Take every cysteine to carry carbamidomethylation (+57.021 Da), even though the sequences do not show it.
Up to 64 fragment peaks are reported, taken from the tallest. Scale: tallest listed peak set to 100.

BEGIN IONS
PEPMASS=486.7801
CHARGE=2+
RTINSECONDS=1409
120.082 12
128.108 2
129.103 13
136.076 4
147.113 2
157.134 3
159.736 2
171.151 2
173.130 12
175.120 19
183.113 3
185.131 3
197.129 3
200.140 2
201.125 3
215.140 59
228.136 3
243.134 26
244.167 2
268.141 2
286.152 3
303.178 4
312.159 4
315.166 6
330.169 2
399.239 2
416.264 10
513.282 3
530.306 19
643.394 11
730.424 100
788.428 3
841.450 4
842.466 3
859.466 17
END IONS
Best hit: LESLNIQR - 99%
PTMs: none; Formula: C41H73N13O14; Monoisotopic mass: 971.5400 Da; Mass error: +5.8 ppm; Matched intensity: 85%; Bonds covered: 7 of 7; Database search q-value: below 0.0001; Residues whose order the peaks leave open: none
Assignments:
internal-SL-CO 173.130
y1 175.120
internal-SL-H2O 183.113
internal-LN-CO 200.140
internal-SL 201.125
a2 215.140
internal-LN 228.136
b2 243.134
y2-NH3 286.152
y2 303.178
b3-H2O 312.159
internal-SLN 315.166
b3 330.169
y3-NH3 399.239
y3 416.264
y4-NH3 513.282
y4 530.306
y5 643.394
y6 730.424
y7-H2O 841.450
y7 859.466

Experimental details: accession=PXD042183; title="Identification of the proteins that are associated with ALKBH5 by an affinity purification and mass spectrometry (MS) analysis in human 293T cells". The sample originates from Homo sapiens. Sample details: strain: HEK293T; material: nuclear extract; genotype: overexpression of HA-tagged ALKBH5; treatment: anti-HA affinity purification (bait HA-ALKBH5); medium: DMEM with 10% fetal bovine serum; extract: anti-HA immunoprecipitate, in-gel. Digestion enzyme: trypsin. Acquired on Q Exactive with HCD.